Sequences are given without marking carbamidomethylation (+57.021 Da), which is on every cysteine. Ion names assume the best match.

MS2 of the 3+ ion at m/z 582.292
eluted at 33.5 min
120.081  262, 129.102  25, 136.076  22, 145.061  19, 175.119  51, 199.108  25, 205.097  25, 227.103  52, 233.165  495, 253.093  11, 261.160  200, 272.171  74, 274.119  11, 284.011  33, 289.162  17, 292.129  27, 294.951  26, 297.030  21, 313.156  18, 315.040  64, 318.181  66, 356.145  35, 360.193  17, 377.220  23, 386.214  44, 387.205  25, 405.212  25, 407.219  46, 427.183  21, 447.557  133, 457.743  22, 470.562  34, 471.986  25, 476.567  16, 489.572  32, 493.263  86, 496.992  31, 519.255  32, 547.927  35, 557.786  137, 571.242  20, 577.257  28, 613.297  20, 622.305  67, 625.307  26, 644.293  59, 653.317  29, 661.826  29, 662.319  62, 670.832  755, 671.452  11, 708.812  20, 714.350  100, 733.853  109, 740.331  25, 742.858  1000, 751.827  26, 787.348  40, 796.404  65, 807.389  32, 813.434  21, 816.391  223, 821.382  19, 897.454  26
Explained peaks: 175.119 -> y1+ +R; 289.162 -> y2+ +N; 386.214 -> y3+ +P; 813.434 -> y7+; 407.219 -> y7++; 457.743 -> y8++ +T; 493.263 -> y9++ +A; 557.786 -> y10++ +E; 622.305 -> y11++ +E; 670.832 -> y12++ +P; 714.350 -> y13++ +S; 476.567 -> y13+++; 742.858 -> y14++ +G; 816.391 -> y15++ +F; 261.160 -> b2+ +LF; 318.181 -> b3+ +G; 405.212 -> b4+ +S; 796.404 -> y7-NH3+; 897.454 -> y8-NH3+; 661.826 -> y12-H2O++; 662.319 -> y12-NH3++; 733.853 -> y14-H2O++; 807.389 -> y15-H2O++; 387.205 -> b4-H2O+; 613.297 -> b6-H2O+; 233.165 -> a2+; 377.220 -> a4+; 145.061 -> GS internal; 199.108 -> TP internal; 205.097 -> FG internal; 227.103 -> PE internal; 274.119 -> FGS-H2O internal; 292.129 -> FGS internal; 356.145 -> PEE internal; 427.183 -> PEEA internal; 120.081 -> imm F
What it could be: {"LFGSPEEATPSSRPNR": "very strong, 99%"}
Mods: none
Protein's organism: Homo sapiens
Neutral mass: 1743.854 Da
Residues whose order the peaks leave open: P10-R13

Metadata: Source organism: Homo sapiens. Frag. method: HCD.